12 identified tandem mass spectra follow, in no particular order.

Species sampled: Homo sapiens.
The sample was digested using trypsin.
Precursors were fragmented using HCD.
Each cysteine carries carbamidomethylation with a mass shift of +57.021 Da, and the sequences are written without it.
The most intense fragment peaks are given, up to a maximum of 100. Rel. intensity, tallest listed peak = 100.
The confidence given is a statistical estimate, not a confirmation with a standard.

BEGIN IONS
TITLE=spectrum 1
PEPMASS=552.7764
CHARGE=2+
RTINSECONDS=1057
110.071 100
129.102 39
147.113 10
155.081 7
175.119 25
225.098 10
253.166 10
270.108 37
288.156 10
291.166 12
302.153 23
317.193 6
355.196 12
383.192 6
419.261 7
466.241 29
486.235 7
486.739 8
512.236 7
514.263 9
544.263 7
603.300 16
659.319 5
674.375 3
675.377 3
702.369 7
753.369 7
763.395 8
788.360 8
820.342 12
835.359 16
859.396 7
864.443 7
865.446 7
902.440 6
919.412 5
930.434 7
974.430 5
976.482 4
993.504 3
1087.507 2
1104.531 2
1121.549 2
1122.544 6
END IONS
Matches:
- LRMEEEAAR - firm
Elemental formula: C44H77N15O16S
Calculated monoisotopic mass: 1103.5393 Da
Mass error: -1.0 ppm
Explained intensity: 19%
Bonds covered: 5 of 8
Peak annotations: 175.119: y1 +R; 317.193: y3 +AA; 835.359: y7; 659.319: b5; 788.360: b6 +E; 859.396: b7 +A; 930.434: b8 +A; 974.430: y8-17; 253.166: b2-17; 902.440: a8; 544.263: precursor-17(2+)

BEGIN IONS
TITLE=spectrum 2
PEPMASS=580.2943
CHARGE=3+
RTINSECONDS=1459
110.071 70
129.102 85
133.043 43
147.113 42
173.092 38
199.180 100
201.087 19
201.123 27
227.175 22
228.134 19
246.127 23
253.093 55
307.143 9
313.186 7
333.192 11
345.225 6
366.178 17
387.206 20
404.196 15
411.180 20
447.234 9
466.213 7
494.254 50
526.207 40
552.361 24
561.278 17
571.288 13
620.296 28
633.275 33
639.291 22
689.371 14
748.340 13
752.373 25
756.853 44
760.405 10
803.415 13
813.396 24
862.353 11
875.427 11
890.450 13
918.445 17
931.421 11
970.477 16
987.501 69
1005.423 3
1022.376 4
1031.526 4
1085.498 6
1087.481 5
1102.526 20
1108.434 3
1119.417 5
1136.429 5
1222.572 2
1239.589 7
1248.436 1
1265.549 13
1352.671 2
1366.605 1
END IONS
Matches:
- LLCLHDPSNKNNWK - firm
Elemental formula: C76H119N23O22S
Calculated monoisotopic mass: 1737.8621 Da
Mass error: -0.6 ppm
Explained intensity: 72%
Bonds covered: 13 of 13
Peak annotations: 147.113: y1 +K; 333.192: y2 +W; 447.234: y3 +N; 561.278: y4 +N; 689.371: y5 +K; 803.415: y6 +N; 890.450: y7 +S; 987.501: y8 +P; 494.254: y8(2+); 1102.526: y9 +D; 1239.589: y10 +H; 620.296: y10(2+); 1352.671: y11 +L; 756.853: y12(2+) +C; 813.396: y13(2+) +L; 227.175: b2 +LL; 387.206: b3 +C; 752.373: b6 +LHD; 129.102: y1-18; 970.477: y8-17; 1085.498: y9-17; 748.340: y12-17(2+); 918.445: b8-18; 199.180: a2; 253.093: internal HD; 366.178: internal LHD; 411.180: internal CLH; 526.207: internal CLHD; 110.071: immonium H; 133.043: immonium C(cam)

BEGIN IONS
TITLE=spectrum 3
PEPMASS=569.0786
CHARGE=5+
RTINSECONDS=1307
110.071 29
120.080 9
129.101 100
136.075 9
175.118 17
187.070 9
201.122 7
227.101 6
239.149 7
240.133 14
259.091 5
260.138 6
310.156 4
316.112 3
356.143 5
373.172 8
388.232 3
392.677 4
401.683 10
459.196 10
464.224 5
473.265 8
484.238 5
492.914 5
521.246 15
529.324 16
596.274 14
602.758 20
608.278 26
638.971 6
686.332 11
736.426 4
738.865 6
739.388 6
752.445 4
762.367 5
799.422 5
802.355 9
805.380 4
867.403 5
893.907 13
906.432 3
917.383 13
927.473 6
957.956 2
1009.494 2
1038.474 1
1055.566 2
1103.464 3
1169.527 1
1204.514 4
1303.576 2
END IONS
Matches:
- KIGEEEIQKPEEKVTWDGHSGSMAR - firm
Elemental formula: C121H193N35O42S
Calculated monoisotopic mass: 2840.3763 Da
Mass error: -6.9 ppm
Explained intensity: 58%
Bonds covered: 17 of 24
Peak annotations: 175.118: y1 +R; 464.224: y4 +SMA; 521.246: y5 +G; 608.278: y6 +S; 373.172: y7(2+) +H; 802.355: y8 +G; 401.683: y8(2+); 917.383: y9 +D; 459.196: y9(2+); 1103.464: y10 +W; 1204.514: y11 +T; 602.758: y11(2+); 1303.576: y12 +V; 893.907: y16(2+); 596.274: y16(3+); 957.956: y17(2+) +K; 638.971: y17(3+); 762.367: y20(3+) +EIQ; 805.380: y21(3+) +E; 867.403: y23(3+) +GE; 686.332: b6; 799.422: b7 +I; 927.473: b8 +Q; 1055.566: b9 +K; 392.677: y8-18(2+); 187.070: internal GE; 201.122: internal VT; 227.101: internal PE; 259.091: internal EE; 316.112: internal GEE; 356.143: internal PEE; 484.238: internal KPEE; 110.071: immonium H

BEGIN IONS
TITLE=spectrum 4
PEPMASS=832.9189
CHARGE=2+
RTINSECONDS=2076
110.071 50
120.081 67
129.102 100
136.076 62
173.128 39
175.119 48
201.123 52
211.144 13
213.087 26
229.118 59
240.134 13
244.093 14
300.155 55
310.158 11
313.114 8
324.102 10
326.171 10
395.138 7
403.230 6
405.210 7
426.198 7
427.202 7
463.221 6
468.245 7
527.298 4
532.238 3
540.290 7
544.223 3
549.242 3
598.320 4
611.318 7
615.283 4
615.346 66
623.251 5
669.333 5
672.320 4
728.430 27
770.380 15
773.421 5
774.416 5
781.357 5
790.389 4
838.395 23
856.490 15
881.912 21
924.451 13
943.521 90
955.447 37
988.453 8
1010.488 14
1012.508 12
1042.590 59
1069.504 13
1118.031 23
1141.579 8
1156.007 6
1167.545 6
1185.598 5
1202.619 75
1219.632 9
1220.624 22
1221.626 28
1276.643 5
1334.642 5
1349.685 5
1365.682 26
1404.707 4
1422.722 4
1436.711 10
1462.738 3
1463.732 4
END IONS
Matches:
- DLAYCVSQLPLTER - firm
Elemental formula: C72H117N19O24S
Calculated monoisotopic mass: 1663.8240 Da
Mass error: -0.4 ppm
Explained intensity: 50%
Bonds covered: 10 of 13
Peak annotations: 175.119: y1 +R; 405.210: y3 +TE; 615.346: y5 +PL; 728.430: y6 +L; 856.490: y7 +Q; 943.521: y8 +S; 1042.590: y9 +V; 1202.619: y10 +C; 1365.682: y11 +Y; 1436.711: y12 +A; 229.118: b2 +DL; 300.155: b3 +A; 463.221: b4 +Y; 623.251: b5 +C; 598.320: y5-17; 1185.598: y10-17; 201.123: a2; 211.144: internal LP; 324.102: internal YC; 395.138: internal AYC; 136.076: immonium Y

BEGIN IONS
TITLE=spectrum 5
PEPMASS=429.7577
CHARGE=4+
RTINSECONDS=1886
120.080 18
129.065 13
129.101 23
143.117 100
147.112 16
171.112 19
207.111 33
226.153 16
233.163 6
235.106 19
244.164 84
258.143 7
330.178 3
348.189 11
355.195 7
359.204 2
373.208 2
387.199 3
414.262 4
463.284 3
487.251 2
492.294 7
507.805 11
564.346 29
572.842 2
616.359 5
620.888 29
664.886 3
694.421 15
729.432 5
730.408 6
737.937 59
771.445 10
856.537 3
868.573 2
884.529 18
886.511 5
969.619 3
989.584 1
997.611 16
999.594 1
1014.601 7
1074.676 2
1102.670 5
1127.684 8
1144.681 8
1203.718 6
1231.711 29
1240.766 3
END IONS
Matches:
- AGISFIIKRPFLEPK - firm
Elemental formula: C83H134N20O19
Calculated monoisotopic mass: 1715.0134 Da
Mass error: -6.8 ppm
Explained intensity: 81%
Bonds covered: 11 of 14
Peak annotations: 147.112: y1 +K; 244.164: y2 +P; 373.208: y3 +E; 730.408: y6 +PFL; 886.511: y7 +R; 1014.601: y8 +K; 507.805: y8(2+); 1127.684: y9 +I; 564.346: y9(2+); 1240.766: y10 +I; 620.888: y10(2+); 414.262: y10(3+); 694.421: y11(2+) +F; 463.284: y11(3+); 737.937: y12(2+) +S; 492.294: y12(3+); 129.065: b2 +AG; 129.101: y1-18; 226.153: y2-18; 355.195: y3-18; 143.117: internal GI-28; 171.112: internal GI; 207.111: internal SF-28; 235.106: internal SF; 258.143: internal GIS; 330.178: internal ISF-18; 348.189: internal ISF; 487.251: internal PFLE; 120.080: immonium F

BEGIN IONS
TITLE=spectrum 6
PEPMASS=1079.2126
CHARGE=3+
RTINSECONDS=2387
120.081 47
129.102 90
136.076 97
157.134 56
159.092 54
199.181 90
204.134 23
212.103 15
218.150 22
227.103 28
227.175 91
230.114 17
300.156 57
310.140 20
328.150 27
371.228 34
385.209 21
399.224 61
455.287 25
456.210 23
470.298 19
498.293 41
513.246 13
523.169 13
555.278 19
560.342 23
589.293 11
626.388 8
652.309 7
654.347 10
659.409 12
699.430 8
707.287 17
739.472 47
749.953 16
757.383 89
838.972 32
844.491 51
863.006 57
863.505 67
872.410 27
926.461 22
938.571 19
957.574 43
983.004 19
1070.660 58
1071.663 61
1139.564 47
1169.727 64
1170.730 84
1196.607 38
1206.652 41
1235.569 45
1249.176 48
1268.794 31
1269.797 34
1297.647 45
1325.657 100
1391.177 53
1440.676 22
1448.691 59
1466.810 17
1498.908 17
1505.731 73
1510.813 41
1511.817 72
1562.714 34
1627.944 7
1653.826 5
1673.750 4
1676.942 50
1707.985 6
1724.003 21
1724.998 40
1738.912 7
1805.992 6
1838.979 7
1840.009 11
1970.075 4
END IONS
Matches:
- LLLDMGSDINAQIETNRNTALTLACFQGR - good
Elemental formula: C136H227N41O46S2
Calculated monoisotopic mass: 3234.6125 Da
Mass error: +1.1 ppm
Explained intensity: 19%
Bonds covered: 7 of 28
Peak annotations: 926.461: y16(2+); 983.004: y17(2+) +I; 1139.564: y20(2+) +NAQ; 1325.657: y24(2+); 1391.177: y25(2+) +M; 1448.691: y26(2+) +D; 227.175: b2 +LL; 455.287: b4 +LD; 199.181: a2; 120.081: immonium F

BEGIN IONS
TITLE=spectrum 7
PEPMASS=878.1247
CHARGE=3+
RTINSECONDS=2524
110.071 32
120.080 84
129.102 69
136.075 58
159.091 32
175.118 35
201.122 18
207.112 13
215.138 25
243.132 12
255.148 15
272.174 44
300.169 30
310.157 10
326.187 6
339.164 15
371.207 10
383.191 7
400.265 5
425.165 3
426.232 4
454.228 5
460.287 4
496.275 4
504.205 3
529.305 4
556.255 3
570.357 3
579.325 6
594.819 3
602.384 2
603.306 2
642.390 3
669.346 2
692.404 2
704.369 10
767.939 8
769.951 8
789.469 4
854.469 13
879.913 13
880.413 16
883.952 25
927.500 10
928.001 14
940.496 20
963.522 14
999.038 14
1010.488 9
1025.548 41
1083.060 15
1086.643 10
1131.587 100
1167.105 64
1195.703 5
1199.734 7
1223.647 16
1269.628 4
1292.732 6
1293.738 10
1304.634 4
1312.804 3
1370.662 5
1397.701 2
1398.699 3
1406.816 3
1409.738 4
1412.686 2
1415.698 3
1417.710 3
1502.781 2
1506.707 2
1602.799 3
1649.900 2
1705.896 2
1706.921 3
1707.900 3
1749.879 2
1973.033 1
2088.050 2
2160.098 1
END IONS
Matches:
- WLAPDGLIFPDRATLYVTAIEDR - good
Elemental formula: C122H186N30O35
Calculated monoisotopic mass: 2631.3697 Da
Mass error: -6.6 ppm
Explained intensity: 60%
Bonds covered: 9 of 22
Peak annotations: 175.118: y1 +R; 603.306: y5; 883.952: y15(2+); 940.496: y16(2+) +I; 1025.548: y18(2+) +GL; 1083.060: y19(2+) +D; 1131.587: y20(2+) +P; 1167.105: y21(2+) +A; 1223.647: y22(2+) +L; 300.169: b2 +WL; 371.207: b3 +A; 1602.799: y14-17; 1749.879: y15-17; 272.174: a2; 201.122: internal VT; 215.138: internal TL; 243.132: internal IE; 383.191: internal PDGL; 496.275: internal PDGLI; 120.080: immonium F; 136.075: immonium Y; 159.091: immonium W

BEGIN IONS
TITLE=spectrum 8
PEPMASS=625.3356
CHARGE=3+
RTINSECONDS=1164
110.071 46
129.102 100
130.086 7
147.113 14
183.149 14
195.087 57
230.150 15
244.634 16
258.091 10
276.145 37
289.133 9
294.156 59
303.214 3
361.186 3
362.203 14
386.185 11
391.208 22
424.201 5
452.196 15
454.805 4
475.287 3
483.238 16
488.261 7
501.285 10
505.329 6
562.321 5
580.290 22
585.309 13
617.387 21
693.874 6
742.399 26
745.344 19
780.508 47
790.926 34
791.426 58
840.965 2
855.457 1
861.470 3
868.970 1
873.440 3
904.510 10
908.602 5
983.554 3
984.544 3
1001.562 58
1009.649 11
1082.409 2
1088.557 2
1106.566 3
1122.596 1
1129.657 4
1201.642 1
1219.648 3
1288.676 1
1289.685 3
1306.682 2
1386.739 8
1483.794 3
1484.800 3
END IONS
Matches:
- HGVPPPCKPLASASISQK - firm
Elemental formula: C82H136N24O24S
Calculated monoisotopic mass: 1872.9880 Da
Mass error: -1.6 ppm
Explained intensity: 83%
Bonds covered: 14 of 17
Peak annotations: 147.113: y1 +K; 362.203: y3 +SQ; 475.287: y4 +I; 562.321: y5 +S; 791.426: y8 +ASA; 904.510: y9 +L; 1001.562: y10 +P; 501.285: y10(2+); 1129.657: y11 +K; 1289.685: y12 +C; 1386.739: y13 +P; 693.874: y13(2+); 1483.794: y14 +P; 742.399: y14(2+); 790.926: y15(2+) +P; 868.970: y17(2+) +GV; 195.087: b2 +HG; 294.156: b3 +V; 391.208: b4 +P; 488.261: b5 +P; 244.634: b5(2+); 585.309: b6 +P; 745.344: b7 +C; 873.440: b8 +K; 129.102: y1-18; 130.086: y1-17; 983.554: y10-18; 984.544: y10-17; 276.145: b3-18; 258.091: internal PC; 289.133: internal CK; 386.185: internal PCK; 452.196: internal PPPC; 483.238: internal PPCK; 580.290: internal PPPCK; 110.071: immonium H; 1484.800: y14 M+1

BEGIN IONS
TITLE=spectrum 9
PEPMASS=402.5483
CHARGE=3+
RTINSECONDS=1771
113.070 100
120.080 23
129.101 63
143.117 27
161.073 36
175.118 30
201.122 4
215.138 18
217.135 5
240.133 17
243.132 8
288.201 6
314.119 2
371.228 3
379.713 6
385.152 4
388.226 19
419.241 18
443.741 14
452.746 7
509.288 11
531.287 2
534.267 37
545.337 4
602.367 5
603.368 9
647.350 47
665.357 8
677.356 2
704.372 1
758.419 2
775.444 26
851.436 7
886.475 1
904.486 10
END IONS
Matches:
- GMLEKIDMIR - firm
Elemental formula: C51H92N14O15S2
Calculated monoisotopic mass: 1204.6308 Da
Mass error: -6.4 ppm
Explained intensity: 51%
Bonds covered: 8 of 9
Peak annotations: 175.118: y1 +R; 288.201: y2 +I; 419.241: y3 +M; 534.267: y4 +D; 647.350: y5 +I; 775.444: y6 +K; 388.226: y6(2+); 904.486: y7 +E; 452.746: y7(2+); 509.288: y8(2+) +L; 758.419: y6-17; 379.713: y6-17(2+); 886.475: y7-18; 443.741: y7-18(2+); 161.073: a2; 215.138: internal LE-28; 243.132: internal LE; 371.228: internal LEK

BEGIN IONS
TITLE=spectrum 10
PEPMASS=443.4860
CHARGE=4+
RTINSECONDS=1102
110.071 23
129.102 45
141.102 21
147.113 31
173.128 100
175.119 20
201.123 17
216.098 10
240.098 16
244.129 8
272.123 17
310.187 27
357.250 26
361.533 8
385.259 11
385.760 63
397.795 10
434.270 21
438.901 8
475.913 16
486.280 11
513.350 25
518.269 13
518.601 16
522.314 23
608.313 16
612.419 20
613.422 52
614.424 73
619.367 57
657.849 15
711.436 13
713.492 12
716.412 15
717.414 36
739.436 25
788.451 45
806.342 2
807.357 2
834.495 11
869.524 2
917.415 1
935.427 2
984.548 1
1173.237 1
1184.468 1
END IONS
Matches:
- SLQQVDEHSKPPHLR - firm
Elemental formula: C76H123N25O24
Calculated monoisotopic mass: 1769.9173 Da
Mass error: -1.3 ppm
Explained intensity: 33%
Bonds covered: 8 of 14
Peak annotations: 175.119: y1 +R; 522.314: y4 +PHL; 619.367: y5 +P; 310.187: y5(2+); 834.495: y7 +SK; 486.280: y8(2+) +H; 608.313: y10(2+) +DE; 657.849: y11(2+) +V; 438.901: y11(3+); 201.123: b2 +SL; 173.128: a2; 110.071: immonium H

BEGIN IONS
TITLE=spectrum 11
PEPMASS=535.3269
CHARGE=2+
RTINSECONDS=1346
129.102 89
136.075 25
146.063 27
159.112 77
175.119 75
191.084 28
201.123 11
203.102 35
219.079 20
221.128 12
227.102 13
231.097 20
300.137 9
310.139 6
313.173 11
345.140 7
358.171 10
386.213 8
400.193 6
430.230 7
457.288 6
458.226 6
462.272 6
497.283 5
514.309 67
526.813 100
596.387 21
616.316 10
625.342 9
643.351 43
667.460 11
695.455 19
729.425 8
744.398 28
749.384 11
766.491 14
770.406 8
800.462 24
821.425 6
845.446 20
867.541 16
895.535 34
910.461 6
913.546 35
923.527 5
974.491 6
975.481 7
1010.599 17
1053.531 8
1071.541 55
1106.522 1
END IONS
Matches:
- RLAAIAVAER - firm
Elemental formula: C46H84N16O13
Calculated monoisotopic mass: 1068.6404 Da
Mass error: -1.1 ppm
Explained intensity: 33%
Bonds covered: 7 of 9
Peak annotations: 175.119: y1 +R; 729.425: y7; 800.462: y8 +A; 913.546: y9 +L; 596.387: b6; 695.455: b7 +V; 766.491: b8 +A; 895.535: b9 +E; 358.171: y3-17; 667.460: a7; 867.541: a9; 526.813: precursor-17(2+)

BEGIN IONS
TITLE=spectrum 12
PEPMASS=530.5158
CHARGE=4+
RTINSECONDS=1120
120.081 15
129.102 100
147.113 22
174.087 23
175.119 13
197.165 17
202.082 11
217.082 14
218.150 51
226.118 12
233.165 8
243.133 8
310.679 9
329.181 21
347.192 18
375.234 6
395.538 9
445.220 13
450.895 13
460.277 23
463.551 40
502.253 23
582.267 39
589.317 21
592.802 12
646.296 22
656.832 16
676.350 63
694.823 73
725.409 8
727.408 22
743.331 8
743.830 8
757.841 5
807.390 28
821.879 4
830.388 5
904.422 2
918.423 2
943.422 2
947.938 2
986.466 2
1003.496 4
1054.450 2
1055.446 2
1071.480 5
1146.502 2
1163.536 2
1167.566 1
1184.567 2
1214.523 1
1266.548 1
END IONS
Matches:
- KIFQAHKNCGQMSEIEAK - firm
Elemental formula: C90H147N27O28S2
Calculated monoisotopic mass: 2118.0350 Da
Mass error: -0.4 ppm
Explained intensity: 51%
Bonds covered: 10 of 17
Peak annotations: 147.113: y1 +K; 218.150: y2 +A; 347.192: y3 +E; 460.277: y4 +I; 589.317: y5 +E; 676.350: y6 +S; 807.390: y7 +M; 1266.548: y11; 725.409: b6; 592.802: b10(2+); 395.538: b10(3+); 656.832: b11(2+) +Q; 830.388: b14(2+) +MSE; 129.102: y1-18; 329.181: y3-18; 918.423: y8-17; 757.841: y13-17(2+); 1167.566: b10-17; 821.879: b14-17(2+); 120.081: immonium F